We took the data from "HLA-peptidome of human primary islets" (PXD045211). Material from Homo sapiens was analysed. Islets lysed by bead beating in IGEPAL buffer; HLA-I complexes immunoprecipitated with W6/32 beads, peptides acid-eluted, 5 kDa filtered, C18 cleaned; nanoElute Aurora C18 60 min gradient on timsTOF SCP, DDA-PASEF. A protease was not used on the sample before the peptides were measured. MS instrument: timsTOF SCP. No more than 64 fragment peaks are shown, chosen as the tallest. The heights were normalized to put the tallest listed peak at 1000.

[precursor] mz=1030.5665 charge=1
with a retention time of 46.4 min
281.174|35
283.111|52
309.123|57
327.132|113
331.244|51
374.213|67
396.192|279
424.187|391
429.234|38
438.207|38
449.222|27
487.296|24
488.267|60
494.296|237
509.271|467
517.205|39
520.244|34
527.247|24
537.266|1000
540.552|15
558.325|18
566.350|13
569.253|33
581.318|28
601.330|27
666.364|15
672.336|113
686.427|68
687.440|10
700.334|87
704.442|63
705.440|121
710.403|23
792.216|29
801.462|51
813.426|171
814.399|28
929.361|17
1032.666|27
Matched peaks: [(331.244, "y3"), (494.296, "y4"), (704.442, "y6"), (327.132, "b3"), (424.187, "b4"), (537.266, "b5"), (700.334, "b6"), (813.426, "b7"), (801.462, "y7-NH3"), (520.244, "b5-NH3"), (396.192, "a4"), (509.271, "a5"), (672.336, "a6"), (374.213, "PLY internal"), (487.296, "PLYL internal"), (558.325, "PLYLA internal")]
Best match: [-17.0265]-QTNPLYLAK
Posterior probability: 99%
Modified residues: cyclisation to pyroglutamate on the N-terminus | Calculated mass: 1029.5495 Da | Precursor mass error: +9.4 ppm | Explained intensity: 79% | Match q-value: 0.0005 | From protein: Ras GTPase-activating-like protein IQGAP2 (IQGAP2, Q13576) | Observed mass: 1029.559 Da | Order not shown by the fragments: Q1-N3, A8-K9